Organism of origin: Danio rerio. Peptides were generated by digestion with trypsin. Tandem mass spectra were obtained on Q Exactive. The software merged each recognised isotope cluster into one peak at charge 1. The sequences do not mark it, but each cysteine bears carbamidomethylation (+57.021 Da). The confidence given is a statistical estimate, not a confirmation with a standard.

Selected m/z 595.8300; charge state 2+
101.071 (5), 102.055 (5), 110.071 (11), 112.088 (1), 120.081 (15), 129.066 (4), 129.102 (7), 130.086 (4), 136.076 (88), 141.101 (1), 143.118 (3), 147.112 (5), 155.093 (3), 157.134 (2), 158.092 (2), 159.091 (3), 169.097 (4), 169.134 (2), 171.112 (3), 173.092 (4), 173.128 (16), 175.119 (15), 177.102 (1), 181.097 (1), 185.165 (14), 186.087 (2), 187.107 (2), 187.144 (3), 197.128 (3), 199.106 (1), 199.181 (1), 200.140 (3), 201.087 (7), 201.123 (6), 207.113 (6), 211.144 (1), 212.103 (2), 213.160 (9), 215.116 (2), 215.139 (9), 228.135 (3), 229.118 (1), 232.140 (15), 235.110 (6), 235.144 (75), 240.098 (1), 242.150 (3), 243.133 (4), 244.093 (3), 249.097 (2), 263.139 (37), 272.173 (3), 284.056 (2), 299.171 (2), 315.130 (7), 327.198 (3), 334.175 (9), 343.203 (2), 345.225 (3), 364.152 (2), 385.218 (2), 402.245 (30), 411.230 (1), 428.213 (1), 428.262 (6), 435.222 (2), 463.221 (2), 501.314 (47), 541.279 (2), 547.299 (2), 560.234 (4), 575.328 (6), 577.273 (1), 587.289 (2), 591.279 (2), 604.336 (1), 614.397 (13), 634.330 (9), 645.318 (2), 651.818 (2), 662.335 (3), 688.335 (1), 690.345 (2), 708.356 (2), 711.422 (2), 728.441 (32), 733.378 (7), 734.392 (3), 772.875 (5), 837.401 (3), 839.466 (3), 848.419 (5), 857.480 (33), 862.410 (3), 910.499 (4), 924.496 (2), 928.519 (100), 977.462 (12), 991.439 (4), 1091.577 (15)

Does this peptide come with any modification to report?
None.

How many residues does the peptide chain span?
The peptide has 11 residues.

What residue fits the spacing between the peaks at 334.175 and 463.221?
The gap is 129.046, which matches glutamate (E), residue mass 129.043.

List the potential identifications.
VYAENIVGIGR (confidence 99%)

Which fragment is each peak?
imm(E)	102.055
imm(R-NH3)	112.088
imm(Y)	136.076
int GI-CO	143.118
y1-NH3	158.092
int GI	171.112
int AE-CO	173.092
y1	175.119
int IV-CO	185.165
int NI-CO	200.140
int AE	201.087
int YA-CO	207.113
int IV	213.160
y2-NH3	215.116
int NI	228.135
y2	232.140
int YA	235.110
a2	235.144
int EN	244.093
b2	263.139
int AEN	315.130
b3	334.175
y3	345.225
int YAE	364.152
y4-NH3	385.218
y4	402.245
int AENI	428.213
a4	435.222
b4	463.221
y5	501.314
b5-NH3	560.234
y6	614.397
b6	690.345
y7	728.441
y8-H2O	839.466
y8	857.480
y9	928.519
y10	1091.577